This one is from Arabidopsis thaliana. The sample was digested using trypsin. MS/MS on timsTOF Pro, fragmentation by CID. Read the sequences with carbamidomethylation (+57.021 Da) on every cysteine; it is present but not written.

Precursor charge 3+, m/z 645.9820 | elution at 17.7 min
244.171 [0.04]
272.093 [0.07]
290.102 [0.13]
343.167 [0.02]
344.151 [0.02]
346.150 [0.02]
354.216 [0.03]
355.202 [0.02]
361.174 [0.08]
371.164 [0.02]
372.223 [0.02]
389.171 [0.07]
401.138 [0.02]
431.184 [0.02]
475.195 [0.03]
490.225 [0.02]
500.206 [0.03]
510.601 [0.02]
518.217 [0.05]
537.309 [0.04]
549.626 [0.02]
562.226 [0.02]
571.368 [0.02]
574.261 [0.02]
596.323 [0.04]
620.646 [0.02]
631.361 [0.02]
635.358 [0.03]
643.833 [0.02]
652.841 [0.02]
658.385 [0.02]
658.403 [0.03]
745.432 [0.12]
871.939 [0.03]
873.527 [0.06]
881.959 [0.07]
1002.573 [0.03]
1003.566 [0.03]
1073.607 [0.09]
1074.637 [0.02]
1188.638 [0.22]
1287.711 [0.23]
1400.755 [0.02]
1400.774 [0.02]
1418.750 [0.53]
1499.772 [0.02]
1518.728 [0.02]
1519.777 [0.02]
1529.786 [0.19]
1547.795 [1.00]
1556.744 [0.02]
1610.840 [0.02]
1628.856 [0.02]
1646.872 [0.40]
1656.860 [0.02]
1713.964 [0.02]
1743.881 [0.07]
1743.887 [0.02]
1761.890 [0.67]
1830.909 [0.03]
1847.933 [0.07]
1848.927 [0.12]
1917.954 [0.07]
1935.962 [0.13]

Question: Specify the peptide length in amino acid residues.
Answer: It contains 18 residues.

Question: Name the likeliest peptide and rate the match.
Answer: SSDVEMVDAEKSSAKQPK (high)

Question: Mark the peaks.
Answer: {"244.171": "y2", "272.093": "b3-H2O", "290.102": "b3", "344.151": "internal DVE", "346.150": "internal MVD", "354.216": "y3-H2O", "355.202": "y3-NH3", "361.174": "a4", "371.164": "b4-H2O", "389.171": "b4", "431.184": "internal SDVE", "475.195": "internal DVEM", "500.206": "b5-H2O", "518.217": "b5", "537.309": "y10²⁺", "549.626": "y15³⁺", "571.368": "y5", "635.358": "y12-H2O²⁺", "658.403": "y6", "745.432": "y7", "873.527": "y8", "1002.573": "y9", "1073.607": "y10", "1188.638": "y11", "1287.711": "y12", "1418.750": "y13", "1529.786": "y14-H2O", "1547.795": "y14", "1628.856": "y15-H2O", "1646.872": "y15", "1743.881": "y16-H2O", "1761.890": "y16", "1830.909": "y17-H2O", "1848.927": "y17", "1935.962": "precursor"}